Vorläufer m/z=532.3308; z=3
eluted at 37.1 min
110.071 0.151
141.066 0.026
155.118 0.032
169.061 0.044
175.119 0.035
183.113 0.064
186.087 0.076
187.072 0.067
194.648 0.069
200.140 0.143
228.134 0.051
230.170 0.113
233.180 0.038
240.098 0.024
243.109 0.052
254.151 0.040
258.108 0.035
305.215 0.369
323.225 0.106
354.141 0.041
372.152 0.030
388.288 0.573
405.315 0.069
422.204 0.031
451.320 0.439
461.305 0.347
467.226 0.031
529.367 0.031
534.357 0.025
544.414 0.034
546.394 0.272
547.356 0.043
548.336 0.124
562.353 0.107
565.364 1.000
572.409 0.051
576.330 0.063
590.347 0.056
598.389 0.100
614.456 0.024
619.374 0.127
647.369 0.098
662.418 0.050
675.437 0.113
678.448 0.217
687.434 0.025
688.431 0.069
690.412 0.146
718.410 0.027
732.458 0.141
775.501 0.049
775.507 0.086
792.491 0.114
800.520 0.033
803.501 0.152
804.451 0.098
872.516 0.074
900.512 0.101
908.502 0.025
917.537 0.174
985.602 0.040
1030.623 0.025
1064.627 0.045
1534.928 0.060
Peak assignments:
169.061,internal EG-18
186.087,internal AN
187.072,internal EG
200.140,internal NI-28
228.134,internal NI
240.098,internal EGA-18
243.109,internal GAN
258.108,internal EGA
305.215,tag ion
372.152,internal EGAN
451.320,y1
529.367,b2-17
534.357,internal K(tmtpro)E-28
546.394,b2
547.356,y2-18
548.336,y2-17
562.353,internal K(tmtpro)E
565.364,y2
619.374,internal K(tmtpro)EG
675.437,b3
678.448,y3
690.412,internal K(tmtpro)EGA
732.458,b4
775.501,a5
792.491,y4
803.501,b5
900.512,b6-17
917.537,b6
1030.623,b7
Leading candidate: LK(tmtpro)EGANINK(tmtpro) [0.99]
Chemical formula: C58[13C]14H125N15[15N]4O20
Theoretical neutral mass: 1593.9699 Da
Mass error: +0.4 ppm
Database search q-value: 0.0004
Order not fixed by the main ion series: L1-K2

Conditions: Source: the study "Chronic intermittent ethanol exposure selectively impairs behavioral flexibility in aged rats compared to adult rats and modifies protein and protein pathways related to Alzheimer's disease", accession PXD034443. The sample originates from Rattus norvegicus. Recorded for this sample: material: hippocampus; time: young adult (8 weeks old at start); tmt mix: ethanol gavage and water gavage rats; fraction: 4. Enzyme: trypsin. The instrument used was Q Exactive HF.